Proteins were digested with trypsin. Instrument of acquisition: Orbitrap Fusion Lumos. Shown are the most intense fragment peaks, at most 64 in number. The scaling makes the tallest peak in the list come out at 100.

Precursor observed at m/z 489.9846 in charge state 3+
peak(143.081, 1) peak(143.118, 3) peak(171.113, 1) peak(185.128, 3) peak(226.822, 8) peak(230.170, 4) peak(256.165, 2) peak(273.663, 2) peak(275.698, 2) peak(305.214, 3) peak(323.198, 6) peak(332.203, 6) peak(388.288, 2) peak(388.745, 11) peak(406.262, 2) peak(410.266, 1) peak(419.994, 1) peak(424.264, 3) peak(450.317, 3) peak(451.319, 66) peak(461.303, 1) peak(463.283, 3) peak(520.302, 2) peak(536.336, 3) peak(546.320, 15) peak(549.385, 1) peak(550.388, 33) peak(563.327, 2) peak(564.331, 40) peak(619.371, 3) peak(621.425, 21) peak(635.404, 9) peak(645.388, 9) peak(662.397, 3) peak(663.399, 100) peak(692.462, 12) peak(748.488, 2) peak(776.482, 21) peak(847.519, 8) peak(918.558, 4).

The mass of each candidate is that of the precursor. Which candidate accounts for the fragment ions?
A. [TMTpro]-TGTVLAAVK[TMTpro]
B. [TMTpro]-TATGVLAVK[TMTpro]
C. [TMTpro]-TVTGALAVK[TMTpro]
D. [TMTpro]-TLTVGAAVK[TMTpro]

[TMTpro]-TGTVLAAVK[TMTpro] (A). Matched b and y ions: 12 for A, 7 for B, 8 for C and 9 for D.

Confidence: 99%
Matched peaks: internal-AA at 143.081, internal-AV-CO at 143.118, internal-AV at 171.113, internal-LA at 185.128, internal-LAA at 256.165, y2(2+) at 275.698, cleaved tag at 305.214, b1 at 406.262, y1 at 451.319, b2 at 463.283, a3 at 536.336, b3-H2O at 546.320, y2 at 550.388, b3 at 564.331, y3 at 621.425, a4 at 635.404, b4-H2O at 645.388, b4 at 663.399, y4 at 692.462, a5 at 748.488, b5 at 776.482, b6 at 847.519, b7 at 918.558